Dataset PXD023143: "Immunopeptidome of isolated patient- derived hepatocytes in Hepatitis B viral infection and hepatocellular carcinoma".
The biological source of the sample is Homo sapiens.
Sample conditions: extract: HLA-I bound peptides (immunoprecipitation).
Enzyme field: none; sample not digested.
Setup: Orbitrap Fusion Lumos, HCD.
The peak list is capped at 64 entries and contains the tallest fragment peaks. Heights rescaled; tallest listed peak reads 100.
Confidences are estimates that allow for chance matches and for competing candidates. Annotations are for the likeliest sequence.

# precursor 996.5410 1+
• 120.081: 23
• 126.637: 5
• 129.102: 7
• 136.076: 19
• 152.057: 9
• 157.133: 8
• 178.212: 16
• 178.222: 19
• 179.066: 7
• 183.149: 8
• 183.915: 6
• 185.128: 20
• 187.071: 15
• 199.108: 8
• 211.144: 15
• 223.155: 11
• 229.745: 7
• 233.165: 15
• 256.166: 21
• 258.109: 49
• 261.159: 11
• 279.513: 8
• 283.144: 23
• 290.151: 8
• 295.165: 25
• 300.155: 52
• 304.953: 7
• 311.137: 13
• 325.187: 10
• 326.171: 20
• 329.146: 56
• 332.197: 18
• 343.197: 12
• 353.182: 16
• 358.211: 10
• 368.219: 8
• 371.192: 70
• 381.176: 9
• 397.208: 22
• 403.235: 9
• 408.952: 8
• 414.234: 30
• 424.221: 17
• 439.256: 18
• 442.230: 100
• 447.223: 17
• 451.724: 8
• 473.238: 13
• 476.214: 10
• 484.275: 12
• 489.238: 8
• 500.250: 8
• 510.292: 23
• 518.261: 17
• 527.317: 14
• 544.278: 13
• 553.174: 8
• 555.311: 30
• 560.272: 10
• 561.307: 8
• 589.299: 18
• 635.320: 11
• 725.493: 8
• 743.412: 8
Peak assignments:
m/z 295.165: y2
m/z 185.128: b2
m/z 300.155: b3
m/z 371.192: b4
m/z 442.230: b5
m/z 555.311: b6
m/z 353.182: b4-H2O
m/z 424.221: b5-H2O
m/z 157.133: a2
m/z 343.197: a4
m/z 414.234: a5
m/z 527.317: a6
m/z 256.166: internal-AAL
m/z 258.109: internal-DAA
m/z 332.197: internal-ALF
m/z 403.235: internal-AALF
m/z 120.081: immonium F
m/z 136.076: immonium Y
Ranking:
1. ALDAALFYL, probability 0.99
Molecular formula: C49H73N9O13 | Theoretical neutral mass: 995.5328 Da | Bond coverage: 6 of 8 | Organism: Homo sapiens | Residues the ladder does not order: A1-L2, Y8-L9